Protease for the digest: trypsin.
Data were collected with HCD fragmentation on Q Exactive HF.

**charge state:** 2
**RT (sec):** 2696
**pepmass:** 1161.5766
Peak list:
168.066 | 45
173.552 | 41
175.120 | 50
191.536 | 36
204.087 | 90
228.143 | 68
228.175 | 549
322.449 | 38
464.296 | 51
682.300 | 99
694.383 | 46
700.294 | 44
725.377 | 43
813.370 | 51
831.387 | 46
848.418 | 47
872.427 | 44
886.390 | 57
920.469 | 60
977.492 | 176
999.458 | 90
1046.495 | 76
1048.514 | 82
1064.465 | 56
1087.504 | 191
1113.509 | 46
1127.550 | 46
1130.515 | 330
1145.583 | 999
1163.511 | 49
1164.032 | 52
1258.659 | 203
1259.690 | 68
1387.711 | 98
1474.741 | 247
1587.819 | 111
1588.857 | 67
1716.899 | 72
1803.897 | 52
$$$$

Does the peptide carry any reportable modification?
None.

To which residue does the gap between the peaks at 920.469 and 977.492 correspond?
Observed 57.023, residue mass 57.021, matched to glycine (G).

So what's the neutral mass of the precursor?
That works out to 2321.139 Da: (m/z − 1.00728) × 2.

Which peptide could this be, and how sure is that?
GFLNSSELSELPAGPETEGFLK
Match probability: 0.99
Not ruled out: none

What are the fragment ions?
464.30 y_4, 694.38 y_6, 831.39 b_8-17, 848.42 b_8, 920.47 y_8, 977.49 y_9, 1046.50 b_10-18, 1048.51 y_10, 1145.58 y_11, 1258.66 y_12, 1387.71 y_13, 1474.74 y_14, 1587.82 y_15, 1716.90 y_16, 1803.90 y_17

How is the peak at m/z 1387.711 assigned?
The ion y_13 accounts for m/z 1387.711: the last 13 residues (ELPAGPETEGFLK), charge 1+.

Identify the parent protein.
Elongation factor Ts, mitochondrial (TSFM, A0A9L0RM92), residues 204 to 225; number of other genes with the same peptide: 1.

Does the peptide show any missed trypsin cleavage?
No.

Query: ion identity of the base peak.
The signal at m/z 1145.583 is annotated y_11: the last 11 residues (PAGPETEGFLK), charge 1+.